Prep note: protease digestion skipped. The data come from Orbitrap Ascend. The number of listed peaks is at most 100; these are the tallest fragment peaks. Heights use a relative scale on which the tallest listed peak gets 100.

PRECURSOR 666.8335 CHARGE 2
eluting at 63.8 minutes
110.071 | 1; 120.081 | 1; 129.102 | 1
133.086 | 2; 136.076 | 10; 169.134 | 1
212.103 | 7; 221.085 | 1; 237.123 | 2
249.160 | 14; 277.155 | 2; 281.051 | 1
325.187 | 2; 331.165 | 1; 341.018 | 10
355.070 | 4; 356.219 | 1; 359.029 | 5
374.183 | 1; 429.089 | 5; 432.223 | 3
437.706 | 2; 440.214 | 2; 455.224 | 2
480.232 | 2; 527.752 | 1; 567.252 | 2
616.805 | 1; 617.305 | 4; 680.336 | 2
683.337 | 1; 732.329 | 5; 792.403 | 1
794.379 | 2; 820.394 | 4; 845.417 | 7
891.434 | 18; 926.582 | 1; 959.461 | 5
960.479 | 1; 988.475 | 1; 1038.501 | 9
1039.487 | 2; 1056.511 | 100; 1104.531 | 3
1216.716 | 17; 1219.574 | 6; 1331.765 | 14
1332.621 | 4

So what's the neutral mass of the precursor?
The neutral mass is 1331.652 Da, from (m/z − 1.00728) × 2.

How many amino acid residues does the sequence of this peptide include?
It has 11 residues.

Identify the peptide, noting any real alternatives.
LYPNIDKDHAF (99%)

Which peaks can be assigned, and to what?
110.07 imm H, 120.08 imm F, 136.08 imm Y, 212.10 internal-PN, 237.12 y2, 249.16 a2, 277.16 b2, 325.19 internal-PNI, 374.18 y3, 440.21 internal-PNID, 480.23 y8^2+, 617.31 y5, 683.34 internal-PNIDKD, 732.33 y6, 845.42 y7, 959.46 y8, 1038.50 y9-H2O, 1039.49 y9-NH3, 1056.51 y9, 1219.57 y10